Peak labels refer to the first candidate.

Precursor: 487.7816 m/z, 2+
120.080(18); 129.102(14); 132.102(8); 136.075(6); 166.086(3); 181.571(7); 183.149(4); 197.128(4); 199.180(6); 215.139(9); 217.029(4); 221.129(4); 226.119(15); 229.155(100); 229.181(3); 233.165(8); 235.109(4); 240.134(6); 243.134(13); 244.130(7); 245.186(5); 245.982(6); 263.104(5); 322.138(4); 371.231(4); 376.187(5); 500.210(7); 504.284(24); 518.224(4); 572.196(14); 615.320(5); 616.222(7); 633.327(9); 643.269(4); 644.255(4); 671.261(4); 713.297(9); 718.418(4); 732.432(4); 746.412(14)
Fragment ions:
229.155	y2
504.284	int KDFL
120.080	imm(F)
746.412	b6
243.134	b2
633.327	b5
215.139	a2
132.102	y1
244.130	int KD
376.187	int DFL
263.104	int DF
615.320	b5-H2O
718.418	a6
732.432	y6
371.231	b3
235.109	int DF-CO
Top hit: LEKDFLPL, confident
Mods: none | Precursor mass error: +0.2 ppm | Bond coverage: 5 of 7 | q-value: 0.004 | Source protein: 2',3'-cyclic-nucleotide 3'-phosphodiesterase (CNP, P09543) | Position in protein: 181-188 | Observed mass: 973.549 Da | Peptide ends: one end was not made by the enzyme | Order not fixed by the main ion series: L1-E2, D4-F5

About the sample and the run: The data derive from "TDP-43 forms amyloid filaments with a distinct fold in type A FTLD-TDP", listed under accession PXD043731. The specimen is from Homo sapiens. Enzyme: chymotrypsin. Peptides were fragmented with HCD and the spectra were recorded on Orbitrap Eclipse.